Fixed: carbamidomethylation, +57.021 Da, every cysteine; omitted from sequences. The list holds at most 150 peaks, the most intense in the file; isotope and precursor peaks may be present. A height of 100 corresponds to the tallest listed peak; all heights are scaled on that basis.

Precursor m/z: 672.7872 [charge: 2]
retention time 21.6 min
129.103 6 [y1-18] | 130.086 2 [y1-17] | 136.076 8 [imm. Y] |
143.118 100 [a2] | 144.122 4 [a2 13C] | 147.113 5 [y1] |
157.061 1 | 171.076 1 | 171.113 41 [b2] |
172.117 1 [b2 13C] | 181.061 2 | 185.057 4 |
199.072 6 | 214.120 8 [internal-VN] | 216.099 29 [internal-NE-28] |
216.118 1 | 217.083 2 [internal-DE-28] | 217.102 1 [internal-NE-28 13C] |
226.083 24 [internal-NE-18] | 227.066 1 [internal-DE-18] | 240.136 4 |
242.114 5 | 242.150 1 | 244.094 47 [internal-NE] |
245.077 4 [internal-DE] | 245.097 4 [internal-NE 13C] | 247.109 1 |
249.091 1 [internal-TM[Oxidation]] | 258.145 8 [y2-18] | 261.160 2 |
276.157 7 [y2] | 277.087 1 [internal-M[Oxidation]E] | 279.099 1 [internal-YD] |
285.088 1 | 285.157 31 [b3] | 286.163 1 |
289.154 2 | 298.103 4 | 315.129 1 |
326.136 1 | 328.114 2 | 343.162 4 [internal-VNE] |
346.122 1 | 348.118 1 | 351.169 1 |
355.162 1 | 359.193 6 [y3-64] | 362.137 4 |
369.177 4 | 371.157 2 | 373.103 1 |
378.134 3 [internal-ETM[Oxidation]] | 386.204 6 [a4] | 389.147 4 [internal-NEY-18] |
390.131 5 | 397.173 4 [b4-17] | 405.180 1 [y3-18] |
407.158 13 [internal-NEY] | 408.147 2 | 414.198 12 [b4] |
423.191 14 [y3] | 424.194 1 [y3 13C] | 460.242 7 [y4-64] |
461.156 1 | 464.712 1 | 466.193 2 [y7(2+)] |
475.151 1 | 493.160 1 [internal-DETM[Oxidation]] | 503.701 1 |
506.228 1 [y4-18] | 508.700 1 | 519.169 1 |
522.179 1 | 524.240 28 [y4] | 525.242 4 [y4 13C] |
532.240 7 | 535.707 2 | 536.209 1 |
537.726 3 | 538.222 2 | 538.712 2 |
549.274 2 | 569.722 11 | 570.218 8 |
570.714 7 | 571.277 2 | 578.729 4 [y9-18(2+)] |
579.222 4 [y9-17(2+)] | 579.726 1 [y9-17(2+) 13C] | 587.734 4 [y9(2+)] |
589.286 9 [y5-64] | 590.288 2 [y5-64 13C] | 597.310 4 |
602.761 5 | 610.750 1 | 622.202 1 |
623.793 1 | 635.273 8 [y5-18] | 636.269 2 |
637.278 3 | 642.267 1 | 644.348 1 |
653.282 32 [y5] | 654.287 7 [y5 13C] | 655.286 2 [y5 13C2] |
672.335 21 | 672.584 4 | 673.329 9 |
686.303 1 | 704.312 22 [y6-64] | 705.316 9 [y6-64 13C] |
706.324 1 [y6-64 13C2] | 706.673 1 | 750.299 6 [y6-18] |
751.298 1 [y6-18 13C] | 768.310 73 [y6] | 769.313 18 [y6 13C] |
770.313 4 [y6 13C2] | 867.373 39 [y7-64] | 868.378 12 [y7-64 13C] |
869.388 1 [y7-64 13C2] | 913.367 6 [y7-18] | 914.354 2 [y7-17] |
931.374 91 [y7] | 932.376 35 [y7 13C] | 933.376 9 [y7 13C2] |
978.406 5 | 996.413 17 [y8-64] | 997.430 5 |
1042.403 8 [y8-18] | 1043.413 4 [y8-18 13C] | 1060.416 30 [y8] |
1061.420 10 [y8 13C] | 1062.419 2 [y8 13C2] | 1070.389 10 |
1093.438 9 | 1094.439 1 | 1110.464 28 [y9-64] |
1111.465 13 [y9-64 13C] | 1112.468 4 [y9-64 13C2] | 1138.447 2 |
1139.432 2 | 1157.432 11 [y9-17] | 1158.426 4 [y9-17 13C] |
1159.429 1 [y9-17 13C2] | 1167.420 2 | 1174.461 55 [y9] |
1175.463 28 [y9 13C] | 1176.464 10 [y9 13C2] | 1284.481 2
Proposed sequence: AVNEYDETM[Oxidation]EK
Estimated probability: 99%
Formula: C55H85N13O24S
Precursor error: +3.5 ppm
Intensity explained: 83%
Order not shown by the fragments: A1-V2

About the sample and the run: The sample was taken from Homo sapiens. For digestion, trypsin was used. Peptides were fragmented with HCD.